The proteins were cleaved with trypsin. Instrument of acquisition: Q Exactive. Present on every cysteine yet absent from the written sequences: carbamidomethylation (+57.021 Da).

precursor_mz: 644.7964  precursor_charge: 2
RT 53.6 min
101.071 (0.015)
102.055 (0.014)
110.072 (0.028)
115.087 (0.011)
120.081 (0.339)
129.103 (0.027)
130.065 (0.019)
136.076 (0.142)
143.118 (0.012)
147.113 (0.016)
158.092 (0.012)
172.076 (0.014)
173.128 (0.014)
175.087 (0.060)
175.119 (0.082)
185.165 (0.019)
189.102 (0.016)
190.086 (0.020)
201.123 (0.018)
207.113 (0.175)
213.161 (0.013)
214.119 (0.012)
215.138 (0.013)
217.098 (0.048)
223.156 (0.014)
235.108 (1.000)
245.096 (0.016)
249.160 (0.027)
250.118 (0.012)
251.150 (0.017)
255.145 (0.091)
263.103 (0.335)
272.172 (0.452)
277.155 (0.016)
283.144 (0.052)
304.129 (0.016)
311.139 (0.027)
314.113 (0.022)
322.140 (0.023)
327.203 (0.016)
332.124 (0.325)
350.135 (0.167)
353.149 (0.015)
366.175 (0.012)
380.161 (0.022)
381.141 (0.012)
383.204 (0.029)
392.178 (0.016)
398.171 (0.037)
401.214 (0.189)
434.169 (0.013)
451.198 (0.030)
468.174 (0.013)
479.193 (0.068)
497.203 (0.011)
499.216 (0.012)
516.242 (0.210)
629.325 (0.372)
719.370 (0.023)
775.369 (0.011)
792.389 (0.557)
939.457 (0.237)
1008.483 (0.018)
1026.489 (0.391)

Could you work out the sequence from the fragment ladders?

The 2+ precursor ion, m/z 644.7964, has neutral mass 1287.578 Da.

y series (read from the C-terminus; start 19.018, water plus a proton):
y1 175.119: +156.101 = R
y2 272.172: +97.053 = P
y3 401.214: +129.042 = E
y4 516.242: +115.028 = D
y5 629.325: +113.083 = L/I
y6 792.389: +163.064 = Y
y7 939.457: +147.068 = F
y8 1026.489: +87.032 = S
The gap from the last y ion to the whole peptide (MH+) is 262.10, which corresponds to a gap, perhaps D + F, or M + M

For the b series, read from the N-terminus and start from a proton (1.007):
b2 263.103: +262.096 = a gap, perhaps D + F, or M + M
b3 350.135: +87.032 = S
b4 497.203: +147.068 = F

What the steps support is <gap 262.096>SFYLDEPR; they leave the rest open. L = Leu or Ile.

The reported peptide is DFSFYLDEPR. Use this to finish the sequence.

DF weighs 262.095, for the gap of 262.096.
The peptide's calculated mass is 1287.577 Da.

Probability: 99%
Matched peaks: imm E at 102.06, imm F at 120.08, imm Y at 136.08, y1-NH3 at 158.09, y1 at 175.12, a2 at 235.11, YL-CO internal at 249.16, y2-NH3 at 255.15, b2 at 263.10, y2 at 272.17, YL internal at 277.16, FY-CO internal at 283.14, FY internal at 311.14, a3 at 322.14, b3-H2O at 332.12, b3 at 350.14, SFY-H2O internal at 380.16, y3-H2O at 383.20, YLD internal at 392.18, SFY internal at 398.17, y3 at 401.21, b4-H2O at 479.19, b4 at 497.20, y4-NH3 at 499.22, y4 at 516.24, y5 at 629.33, y6-NH3 at 775.37, y6 at 792.39, y7 at 939.46, y8-H2O at 1008.48, y8 at 1026.49